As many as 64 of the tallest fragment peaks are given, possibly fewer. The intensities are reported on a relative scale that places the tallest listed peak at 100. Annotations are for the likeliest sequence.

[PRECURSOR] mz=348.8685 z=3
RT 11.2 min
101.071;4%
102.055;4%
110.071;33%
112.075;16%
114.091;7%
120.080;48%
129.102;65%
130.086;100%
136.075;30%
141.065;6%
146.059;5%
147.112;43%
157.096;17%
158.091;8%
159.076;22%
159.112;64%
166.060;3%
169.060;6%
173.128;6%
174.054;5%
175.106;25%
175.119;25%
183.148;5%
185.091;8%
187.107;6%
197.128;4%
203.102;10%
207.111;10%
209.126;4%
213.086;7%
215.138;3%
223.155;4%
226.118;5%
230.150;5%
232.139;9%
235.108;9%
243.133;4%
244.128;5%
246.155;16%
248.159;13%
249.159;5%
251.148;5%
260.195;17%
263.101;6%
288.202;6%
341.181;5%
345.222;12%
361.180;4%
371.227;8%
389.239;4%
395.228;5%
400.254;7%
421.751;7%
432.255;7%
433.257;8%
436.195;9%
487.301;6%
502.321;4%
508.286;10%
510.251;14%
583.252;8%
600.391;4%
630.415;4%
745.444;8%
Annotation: 147.112 is y(1), 260.195 is y(2), 389.239 is y(3), 502.321 is y(4), 630.415 is y(5), 745.444 is y(6), 421.751 is y(7)^2, 203.102 is b(2), 129.102 is y(1)-H2O, 130.086 is y(1)-NH3, 371.227 is y(3)-H2O, 185.091 is b(2)-H2O, 175.106 is a(2), 341.181 is internal PDK, 102.055 is immonium E
Rank 1: TTPDKIEIK
Match confidence: 99%
Modified residues: none | Molecular formula: C46H81N11O16 | Calculated monoisotopic mass: 1043.5863 Da | Precursor mass error: -2.5 ppm | Precursor neutral mass: 1043.584 Da | Stretches of unproven order: none

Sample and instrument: Enzymatic digestion was performed using trypsin. Mass spectrometer Q Exactive HF, fragmentation HCD.